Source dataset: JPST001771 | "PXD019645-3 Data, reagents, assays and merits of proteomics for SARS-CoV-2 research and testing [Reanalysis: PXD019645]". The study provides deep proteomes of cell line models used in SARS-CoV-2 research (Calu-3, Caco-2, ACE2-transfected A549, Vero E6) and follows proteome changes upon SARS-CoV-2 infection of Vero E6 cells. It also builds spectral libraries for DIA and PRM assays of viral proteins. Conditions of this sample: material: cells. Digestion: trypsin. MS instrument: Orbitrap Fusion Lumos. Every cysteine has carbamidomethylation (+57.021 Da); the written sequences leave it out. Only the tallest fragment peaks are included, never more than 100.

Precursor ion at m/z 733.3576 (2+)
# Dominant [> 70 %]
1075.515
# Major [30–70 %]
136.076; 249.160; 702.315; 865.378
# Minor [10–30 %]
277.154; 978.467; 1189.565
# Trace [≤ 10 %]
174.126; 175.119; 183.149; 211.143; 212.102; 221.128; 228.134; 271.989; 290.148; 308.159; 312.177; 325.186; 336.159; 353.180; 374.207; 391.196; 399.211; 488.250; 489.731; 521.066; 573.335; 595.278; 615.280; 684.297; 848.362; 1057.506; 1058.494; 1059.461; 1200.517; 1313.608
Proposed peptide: YLNPLYSSESHR (99%)
Elemental formula: C65H96N18O21
Monoisotopic mass: 1464.6997 Da
Mass error: +0.6 ppm
Share of listed intensity explained: 94%
Bond coverage: 9 of 11
Precursor neutral mass: 1464.701 Da
Order not fixed by the main ion series: Y1-L2, S8-E9
Explained peaks: 1075.515 [y9]; 865.378 [y7]; 249.160 [a2]; 702.315 [y6]; 136.076 [immonium Y]; 277.154 [b2]; 978.467 [y8]; 1189.565 [y10]; 615.280 [y5]; 175.119 [y1]; 325.186 [int. LNP]; 211.143 [int. PL]; 183.149 [int. PL-CO]; 391.196 [b3]; 399.211 [y3]; 228.134 [int. LN]; 684.297 [y6-H2O]; 212.102 [int. NP]; 1057.506 [y9-H2O]; 595.278 [y10 2+]; 374.207 [int. PLY]; 848.362 [y7-NH3]; 1058.494 [y9-NH3]; 312.177 [y2]; 488.250 [b4]; 489.731 [y8 2+]